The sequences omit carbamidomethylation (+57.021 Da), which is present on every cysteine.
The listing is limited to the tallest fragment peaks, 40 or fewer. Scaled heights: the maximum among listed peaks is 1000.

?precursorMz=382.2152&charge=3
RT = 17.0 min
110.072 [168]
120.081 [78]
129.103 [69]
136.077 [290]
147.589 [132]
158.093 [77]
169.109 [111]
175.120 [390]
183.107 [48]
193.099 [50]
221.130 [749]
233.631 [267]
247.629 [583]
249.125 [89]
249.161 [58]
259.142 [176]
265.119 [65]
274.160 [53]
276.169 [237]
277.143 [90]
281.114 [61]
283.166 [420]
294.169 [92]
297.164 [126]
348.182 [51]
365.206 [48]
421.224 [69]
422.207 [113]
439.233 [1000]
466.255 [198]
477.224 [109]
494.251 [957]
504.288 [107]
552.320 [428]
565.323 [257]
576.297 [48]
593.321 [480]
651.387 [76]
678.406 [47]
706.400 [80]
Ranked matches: {"HRAQ(deam)VIYTR": "high"}
Elemental formula: C50H81N17O14
Calculated monoisotopic mass: 1143.6149 Da
Bond coverage: 8 of 8
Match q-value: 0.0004
Protein match: Small ribosomal subunit protein eS25 (RPS25, P62851)
Residues: 103-111
Measured neutral mass: 1143.624 Da
Residues whose order the peaks leave open: none
Fragment annotation:
ion	m/z
y3+	439.233
b4+	494.251
b4++	247.629
b5+	593.321
y4+	552.320
y1+	175.120
Imm-Y	136.077
a5+	565.323
y2+	276.169
a4+	466.255
y2-NH3+	259.142
Imm-H	110.072
b2++	147.589
b5++	297.164
y3-NH3+	422.207
b4-NH3+	477.224
y8++	504.288
b2+	294.169
b2-NH3+	277.143
b6+	706.400
y1-NH3+	158.093
y5+	651.387
y3-H2O+	421.224
YT internal	265.119
b3-NH3+	348.182
b3+	365.206
b5-NH3+	576.297
b3++	183.107
a6+	678.406

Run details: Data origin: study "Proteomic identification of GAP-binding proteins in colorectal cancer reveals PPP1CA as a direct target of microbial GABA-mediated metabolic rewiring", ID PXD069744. Organism(s): Homo sapiens. Conditions of this sample: strain: RKO; material: cell lysate; health: colorectal cancer; treatment: glyceraldehyde 3-phosphate. Proteolysis: trypsin. Instrument and fragmentation method: Orbitrap Fusion Lumos, HCD.